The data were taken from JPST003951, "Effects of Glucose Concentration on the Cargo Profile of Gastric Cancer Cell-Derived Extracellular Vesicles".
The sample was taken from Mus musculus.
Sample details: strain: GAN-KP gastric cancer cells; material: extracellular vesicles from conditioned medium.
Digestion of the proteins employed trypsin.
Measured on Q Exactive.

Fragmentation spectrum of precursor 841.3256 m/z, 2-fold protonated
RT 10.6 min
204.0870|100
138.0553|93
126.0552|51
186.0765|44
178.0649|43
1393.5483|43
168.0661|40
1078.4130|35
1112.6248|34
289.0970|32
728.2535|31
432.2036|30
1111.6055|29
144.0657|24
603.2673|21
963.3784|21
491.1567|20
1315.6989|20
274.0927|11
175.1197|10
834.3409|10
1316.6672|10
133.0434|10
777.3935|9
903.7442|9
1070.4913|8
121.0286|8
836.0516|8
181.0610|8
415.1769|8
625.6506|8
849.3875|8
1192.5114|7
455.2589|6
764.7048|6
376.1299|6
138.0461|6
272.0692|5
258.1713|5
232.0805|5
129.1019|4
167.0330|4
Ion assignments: 133.0434: a1+, 175.1197: y1+, 272.0692: b2-NH3+, 289.0970: b2+, 376.1299: b3+, 415.1769: y3-NH3+, 432.2036: y3+, 491.1567: b4+, 603.2673: y5+, 834.3409: y7+, 963.3784: y8+, 1078.4130: y9+, 1393.5483: y12+
Top hit: C(+57.02)QSDIDEC(+57.02)AGNPC(+57.02)R 0.99
Precursor mass error: +4.5 ppm
Intensity explained: 28%
From protein: FAT atypical cadherin 1 (Fat1, A0A1L1SQU7)
Location: 4149-4162
Neutral mass: 1680.637 Da
Residues the ladder does not order: C1-Q2, C8-A9, G10-N11, P12-C13